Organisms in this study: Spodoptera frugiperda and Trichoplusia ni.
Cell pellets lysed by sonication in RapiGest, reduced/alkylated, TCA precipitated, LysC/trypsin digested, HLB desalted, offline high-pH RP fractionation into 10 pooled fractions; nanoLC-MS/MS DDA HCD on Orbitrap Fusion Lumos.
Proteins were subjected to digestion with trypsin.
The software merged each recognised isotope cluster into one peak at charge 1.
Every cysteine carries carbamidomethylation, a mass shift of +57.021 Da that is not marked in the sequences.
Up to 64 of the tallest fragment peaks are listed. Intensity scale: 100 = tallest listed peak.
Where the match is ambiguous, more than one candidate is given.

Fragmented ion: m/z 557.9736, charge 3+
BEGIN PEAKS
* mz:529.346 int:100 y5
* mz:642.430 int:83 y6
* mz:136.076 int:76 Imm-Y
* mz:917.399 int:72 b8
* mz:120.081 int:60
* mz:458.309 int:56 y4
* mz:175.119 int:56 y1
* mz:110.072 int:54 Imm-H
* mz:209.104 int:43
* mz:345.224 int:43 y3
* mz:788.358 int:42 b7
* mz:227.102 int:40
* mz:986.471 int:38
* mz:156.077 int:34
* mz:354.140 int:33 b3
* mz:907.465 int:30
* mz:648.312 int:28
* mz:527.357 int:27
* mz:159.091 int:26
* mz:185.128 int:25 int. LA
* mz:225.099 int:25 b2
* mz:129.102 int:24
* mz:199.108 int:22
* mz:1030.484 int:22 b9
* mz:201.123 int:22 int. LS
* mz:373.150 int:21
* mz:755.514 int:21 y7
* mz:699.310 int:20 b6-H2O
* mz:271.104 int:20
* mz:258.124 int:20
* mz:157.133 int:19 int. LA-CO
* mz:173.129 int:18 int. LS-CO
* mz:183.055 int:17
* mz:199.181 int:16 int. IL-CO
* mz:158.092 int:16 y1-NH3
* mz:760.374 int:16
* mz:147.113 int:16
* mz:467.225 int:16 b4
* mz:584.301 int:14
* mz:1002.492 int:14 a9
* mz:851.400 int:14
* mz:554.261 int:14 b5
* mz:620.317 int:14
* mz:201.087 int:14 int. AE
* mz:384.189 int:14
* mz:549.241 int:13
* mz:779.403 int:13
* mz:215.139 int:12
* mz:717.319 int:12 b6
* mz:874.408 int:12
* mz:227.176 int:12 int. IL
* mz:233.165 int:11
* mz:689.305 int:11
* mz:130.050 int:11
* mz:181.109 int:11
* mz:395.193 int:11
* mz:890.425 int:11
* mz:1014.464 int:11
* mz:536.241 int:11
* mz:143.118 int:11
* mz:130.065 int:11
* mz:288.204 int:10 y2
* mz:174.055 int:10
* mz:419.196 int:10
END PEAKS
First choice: SHELSYAEILALGLR (99%)
PTMs: none
Chemical formula: C75H122N20O23
Calculated monoisotopic mass: 1670.8992 Da
Backbone bonds with an ion: 13 of 14
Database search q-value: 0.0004
Neutral mass: 1670.899 Da